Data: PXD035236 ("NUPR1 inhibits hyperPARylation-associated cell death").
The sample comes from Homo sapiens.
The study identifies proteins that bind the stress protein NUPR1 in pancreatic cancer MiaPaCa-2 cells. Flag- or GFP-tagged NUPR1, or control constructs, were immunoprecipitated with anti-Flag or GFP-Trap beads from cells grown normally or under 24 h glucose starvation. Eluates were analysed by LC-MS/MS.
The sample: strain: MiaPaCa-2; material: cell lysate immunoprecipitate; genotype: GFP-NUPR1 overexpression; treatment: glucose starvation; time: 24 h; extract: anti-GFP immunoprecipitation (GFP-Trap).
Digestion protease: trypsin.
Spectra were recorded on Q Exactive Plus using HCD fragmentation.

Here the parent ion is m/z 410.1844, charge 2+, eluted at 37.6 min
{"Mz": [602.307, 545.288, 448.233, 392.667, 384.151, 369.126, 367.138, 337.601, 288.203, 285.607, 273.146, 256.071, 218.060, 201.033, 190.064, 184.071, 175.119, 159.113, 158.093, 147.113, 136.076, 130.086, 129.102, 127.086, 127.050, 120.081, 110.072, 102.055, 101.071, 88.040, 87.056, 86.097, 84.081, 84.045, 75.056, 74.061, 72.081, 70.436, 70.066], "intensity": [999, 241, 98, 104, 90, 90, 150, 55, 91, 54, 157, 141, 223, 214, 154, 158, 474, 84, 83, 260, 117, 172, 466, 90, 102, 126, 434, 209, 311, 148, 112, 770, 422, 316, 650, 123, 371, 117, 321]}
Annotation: 175.119 (y(1)) | 288.203 (y(2)) | 448.233 (y(3)) | 545.288 (y(4)) | 273.146 (y(4) 2+) | 602.307 (y(5)) | 218.060 (b(2)) | 158.093 (y(1)-NH3) | 190.064 (a(2)) | 70.066 (P immonium) | 86.097 (L/I immonium)
Assignment: GC[+57.0215]GPC[+57.0215]LR (0.99)
Monoisotopic mass: 818.3527 Da; Mass error: +1.9 ppm; Share of listed intensity explained: 39%; Order taken from the database: G1-C2